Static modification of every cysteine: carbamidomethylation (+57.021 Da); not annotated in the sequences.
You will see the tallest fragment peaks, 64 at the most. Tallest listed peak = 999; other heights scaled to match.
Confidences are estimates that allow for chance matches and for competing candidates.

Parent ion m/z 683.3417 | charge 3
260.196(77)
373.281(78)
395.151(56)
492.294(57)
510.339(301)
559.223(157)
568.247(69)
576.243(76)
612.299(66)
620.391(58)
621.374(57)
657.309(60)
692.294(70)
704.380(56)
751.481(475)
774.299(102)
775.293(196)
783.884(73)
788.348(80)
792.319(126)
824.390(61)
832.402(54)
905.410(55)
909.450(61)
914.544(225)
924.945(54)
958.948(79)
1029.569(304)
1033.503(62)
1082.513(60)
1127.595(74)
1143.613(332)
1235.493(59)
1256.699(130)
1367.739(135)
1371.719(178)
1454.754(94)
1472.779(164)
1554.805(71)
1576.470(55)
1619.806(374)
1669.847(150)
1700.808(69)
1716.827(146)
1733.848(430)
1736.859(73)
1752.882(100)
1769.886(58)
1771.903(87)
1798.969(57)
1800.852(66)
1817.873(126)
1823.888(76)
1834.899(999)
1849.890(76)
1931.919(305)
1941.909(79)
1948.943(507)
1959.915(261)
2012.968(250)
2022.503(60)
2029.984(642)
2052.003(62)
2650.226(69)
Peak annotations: 260.196 y2 +LK, 373.281 y3 +I, 510.339 y4 +H, 751.481 y6 +LQ, 914.544 y7 +Y, 1029.569 y8 +D, 1143.613 y9 +N, 1256.699 y10 +L, 1371.719 y11 +D, 1472.779 y12 +T, 1619.806 y13 +M[Oxidation], 1733.848 y14 +N, 1834.899 y15 +T, 612.299 y15(3+), 1948.943 y16 +N, 576.243 b5, 792.319 b7 +TD, 905.410 b8 +L, 621.374 y5-17, 1454.754 y12-18, 1669.847 y14-64, 1716.827 y14-17, 1817.873 y15-17, 1931.919 y16-17, 559.223 b5-17, 775.293 b7-17, 492.294 int LQHI
Call: VNTNM[Oxidation]TDLNDYLQHILK (very high, 99%)
Modifications: oxidation on M5
Theoretical neutral mass: 2047.0044 Da
Precursor error: -0.6 ppm
From protein: Coatomer subunit beta (Copb1, Q9JIF7)
Position in protein: 855-871
Taxon: Mus musculus
Observed mass: 2047.003 Da
Order not shown by the fragments: L12-Q13, L16-K17

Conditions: The material is from Mus musculus. Conditions of this sample: treatment: proximity-dependent biotinylation of Lima1 interactors; extract: anti-biotin antibody enrichment of biotinylated peptides. Protein cleavage by trypsin. MS used: timsTOF Pro. The peak lists were processed by MaxQuant, which moves fragments of known charge to their 1+ m/z.